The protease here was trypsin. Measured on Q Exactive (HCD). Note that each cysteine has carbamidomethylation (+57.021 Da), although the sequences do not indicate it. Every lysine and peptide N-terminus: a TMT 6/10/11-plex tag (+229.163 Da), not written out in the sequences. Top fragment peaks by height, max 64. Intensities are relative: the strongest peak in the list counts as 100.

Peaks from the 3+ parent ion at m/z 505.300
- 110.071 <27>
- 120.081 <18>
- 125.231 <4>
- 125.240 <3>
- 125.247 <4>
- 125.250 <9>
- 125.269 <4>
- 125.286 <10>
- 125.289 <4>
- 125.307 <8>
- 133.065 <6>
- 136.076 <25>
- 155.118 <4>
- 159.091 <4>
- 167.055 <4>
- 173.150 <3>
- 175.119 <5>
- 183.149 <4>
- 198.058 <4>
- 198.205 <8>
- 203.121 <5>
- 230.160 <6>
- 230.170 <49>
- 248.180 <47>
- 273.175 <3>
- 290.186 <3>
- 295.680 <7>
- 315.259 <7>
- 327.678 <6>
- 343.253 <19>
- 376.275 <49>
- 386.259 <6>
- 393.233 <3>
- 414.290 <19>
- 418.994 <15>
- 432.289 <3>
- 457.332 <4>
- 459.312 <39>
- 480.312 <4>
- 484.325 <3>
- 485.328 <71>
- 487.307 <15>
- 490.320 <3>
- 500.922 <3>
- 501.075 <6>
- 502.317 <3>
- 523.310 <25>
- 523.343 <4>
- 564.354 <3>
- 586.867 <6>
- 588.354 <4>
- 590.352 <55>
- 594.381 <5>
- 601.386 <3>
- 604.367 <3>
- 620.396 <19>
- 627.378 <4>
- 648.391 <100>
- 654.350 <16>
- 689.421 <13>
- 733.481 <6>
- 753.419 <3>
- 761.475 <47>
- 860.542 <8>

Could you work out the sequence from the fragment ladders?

The precursor sits at m/z 505.300 with charge 3+, so the neutral mass is 1512.878 Da.

y series, C-terminal end first, starting from the mass of water plus a proton (19.018):
y1 376.275: +357.257 = K(+229.16)
y2 523.310: +147.035 = M(+15.99)
y3 654.350: +131.040 = M
y4 753.419: +99.069 = V
Remaining mass between the last y ion and MH+: 760.47 = a stretch that the mass alone does not identify

From a start of one proton (1.007), the b ions read from the N-terminal end:
b1 343.253: +342.246 = L/I with the terminal +229.16
b2 414.290: +71.037 = A
b3 485.328: +71.038 = A
b4 648.391: +163.063 = Y
b5 761.475: +113.084 = L/I
b6 860.542: +99.067 = V
The whole peptide (MH+ - H2O) lies 635.33 above the last b ion, matching a stretch that the mass alone does not identify

Result: IAAYLVMM[+15.9949]K, 1512.881 Da (calculated). The steps do not tell L from I, so the letters chosen there are not shown by the ladders.

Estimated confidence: near certain
Ions assigned: 136.076 Imm-Y | 230.170 whole tag | 295.680 y3-CH4SO(2+) | 315.259 a1 | 327.678 y3(2+) | 343.253 b1 | 376.275 y1 | 414.290 b2 | 457.332 a3 | 459.312 y2-CH4SO | 485.328 b3 | 523.310 y2 | 590.352 y3-CH4SO | 620.396 a4 | 648.391 b4 | 654.350 y3 | 689.421 y4-CH4SO | 733.481 a5 | 753.419 y4 | 761.475 b5 | 860.542 b6